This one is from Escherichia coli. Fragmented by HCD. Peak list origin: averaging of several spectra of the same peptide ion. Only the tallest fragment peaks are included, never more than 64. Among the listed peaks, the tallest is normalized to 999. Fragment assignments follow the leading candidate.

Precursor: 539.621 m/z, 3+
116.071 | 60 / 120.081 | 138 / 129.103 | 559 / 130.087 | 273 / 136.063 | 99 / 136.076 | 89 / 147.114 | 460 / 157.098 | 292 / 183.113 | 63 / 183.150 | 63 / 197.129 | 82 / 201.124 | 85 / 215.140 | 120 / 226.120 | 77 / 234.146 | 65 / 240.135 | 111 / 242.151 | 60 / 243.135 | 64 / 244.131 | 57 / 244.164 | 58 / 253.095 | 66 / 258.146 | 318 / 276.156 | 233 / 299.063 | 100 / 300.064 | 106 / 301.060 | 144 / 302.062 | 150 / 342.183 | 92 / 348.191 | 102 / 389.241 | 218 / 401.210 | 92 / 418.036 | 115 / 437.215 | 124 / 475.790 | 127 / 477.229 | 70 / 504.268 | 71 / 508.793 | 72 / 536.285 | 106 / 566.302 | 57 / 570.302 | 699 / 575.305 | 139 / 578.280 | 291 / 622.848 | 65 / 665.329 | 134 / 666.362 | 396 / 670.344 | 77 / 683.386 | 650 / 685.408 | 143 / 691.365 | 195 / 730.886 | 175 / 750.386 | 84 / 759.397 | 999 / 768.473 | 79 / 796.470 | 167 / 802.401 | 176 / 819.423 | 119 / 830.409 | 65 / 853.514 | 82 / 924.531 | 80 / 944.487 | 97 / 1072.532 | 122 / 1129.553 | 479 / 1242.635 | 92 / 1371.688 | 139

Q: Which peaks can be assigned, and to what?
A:
* 147.114 = y1 +K
* 276.156 = y2 +E
* 389.241 = y3 +I
* 504.268 = y4 +D
* 575.305 = y5 +A
* 508.793 = y9(2+)
* 566.302 = y10(2+) +D
* 622.848 = y11(2+) +L
* 666.362 = y12(2+) +S
* 730.886 = y13(2+) +E
* 157.098 = b2 +VG
* 130.087 = y1-NH3
* 750.386 = y14-H2O(2+)
* 129.103 = a2
* 258.146 = a3
* 183.113 = int SL-H2O
* 201.124 = int SL
* 215.140 = int IE-CO
* 243.135 = int IE

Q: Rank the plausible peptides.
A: VGESLDRTAIADIEK
Conf.: 99%

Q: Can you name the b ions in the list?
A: b2.

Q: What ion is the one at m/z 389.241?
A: The ion observed at m/z 389.241 is y3. It represents the last 3 residues (IEK), charge 1+.